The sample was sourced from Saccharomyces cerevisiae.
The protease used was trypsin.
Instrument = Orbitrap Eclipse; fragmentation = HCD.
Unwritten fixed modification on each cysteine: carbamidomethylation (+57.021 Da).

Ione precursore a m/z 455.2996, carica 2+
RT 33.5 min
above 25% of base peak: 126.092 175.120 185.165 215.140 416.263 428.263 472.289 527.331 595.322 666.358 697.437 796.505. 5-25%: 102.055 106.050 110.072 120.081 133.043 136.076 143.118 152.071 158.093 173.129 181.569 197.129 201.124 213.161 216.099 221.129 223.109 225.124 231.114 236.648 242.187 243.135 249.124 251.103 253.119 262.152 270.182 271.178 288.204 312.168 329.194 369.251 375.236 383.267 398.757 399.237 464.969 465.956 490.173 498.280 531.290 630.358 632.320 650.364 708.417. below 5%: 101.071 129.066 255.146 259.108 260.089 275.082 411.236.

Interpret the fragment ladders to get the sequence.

Charge 2+ and m/z 455.2996 put the neutral mass of the precursor at 908.585 Da.

Reading the y ions from the C-terminus, with water plus a proton (19.018) as the start:
y1 175.120: +156.102 = R
y3 329.194: +154.074 = possibly G + P
y4 428.263: +99.069 = V
y5 527.331: +99.068 = V
y? 697.437: +170.106 = possibly A + V, or G + L/I
y? 796.505: +99.068 = V
End of the y ladder to MH+: 113.09 = L/I

b series from the N-terminal end, starting value H+ (1.007):
b2 213.161: +212.154 = possibly L/I + V
b? 383.267: +170.106 = possibly A + V, or G + L/I

These steps get as far as LV[170.106]VV[154.074]R, leaving the gaps open. Any L could be I.

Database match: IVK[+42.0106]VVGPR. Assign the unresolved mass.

170.106 Da is K[+42.0106], whose residues add up to 170.106.
154.074 Da is GP, whose residues add up to 154.074.
Total: 908.581 Da calculated, 908.585 Da from the precursor.

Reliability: 99%
Peak annotations: 126.09 immonium K(ac)-NH3 | 143.12 immonium K(ac) | 158.09 y_1-NH3 | 175.12 y_1 | 185.17 a_2 | 213.16 b_2 | 255.15 y_2-NH3 | 312.17 y_3-NH3 | 329.19 y_3 | 369.25 internal-VK[+42.0106]V | 383.27 b_3 | 398.76 y_7^2+ | 411.24 y_4-NH3 | 428.26 y_4 | 527.33 y_5 | 697.44 y_6 | 796.51 y_7